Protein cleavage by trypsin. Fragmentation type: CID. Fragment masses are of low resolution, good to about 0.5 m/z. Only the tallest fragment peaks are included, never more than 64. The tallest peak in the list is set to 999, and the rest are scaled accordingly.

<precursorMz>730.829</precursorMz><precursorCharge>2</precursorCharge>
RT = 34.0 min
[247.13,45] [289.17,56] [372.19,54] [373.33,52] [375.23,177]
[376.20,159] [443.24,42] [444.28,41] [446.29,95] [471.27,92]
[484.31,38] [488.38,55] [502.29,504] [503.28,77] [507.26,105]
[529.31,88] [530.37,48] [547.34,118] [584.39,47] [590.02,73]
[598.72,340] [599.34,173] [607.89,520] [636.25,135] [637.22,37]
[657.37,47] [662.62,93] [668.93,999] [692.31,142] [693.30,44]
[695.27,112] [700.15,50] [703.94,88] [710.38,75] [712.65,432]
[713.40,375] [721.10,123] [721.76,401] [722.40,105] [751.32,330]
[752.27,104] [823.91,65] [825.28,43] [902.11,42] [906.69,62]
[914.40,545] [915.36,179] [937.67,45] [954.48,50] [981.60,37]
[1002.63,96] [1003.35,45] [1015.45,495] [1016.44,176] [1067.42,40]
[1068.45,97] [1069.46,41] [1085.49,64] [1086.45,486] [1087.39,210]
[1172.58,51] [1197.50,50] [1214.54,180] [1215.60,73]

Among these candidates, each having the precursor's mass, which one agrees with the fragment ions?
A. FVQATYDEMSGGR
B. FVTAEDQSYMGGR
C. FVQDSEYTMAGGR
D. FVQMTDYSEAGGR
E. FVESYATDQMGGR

Pick A, FVQATYDEMSGGR. b and y ions matched to peaks: 20 for A, 6 for B, 8 for C, 9 for D and 8 for E.

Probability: 99%
Annotated peaks:
914.40  y8
607.89  y11^2
1015.45  y9
1086.45  y10
721.76  precursor-H2O^2
751.32  y7
1087.39  y10+i
1214.54  y11
915.36  y8+i
375.23  b3
1016.44  y9+i
376.20  y4
692.31  b6-H2O
636.25  y6
547.34  b5
507.26  y5
752.27  y7+i
1068.45  b9-NH3 or y10-H2O
446.29  b4
529.31  b5-H2O
710.38  b6
1215.60  y11+i
1085.49  b9
289.17  y3
1172.58  b10
1197.50  y11-NH3
954.48  b8
657.37  y12^2
247.13  b2
825.28  b7
1067.42  b9-H2O
637.22  y6+i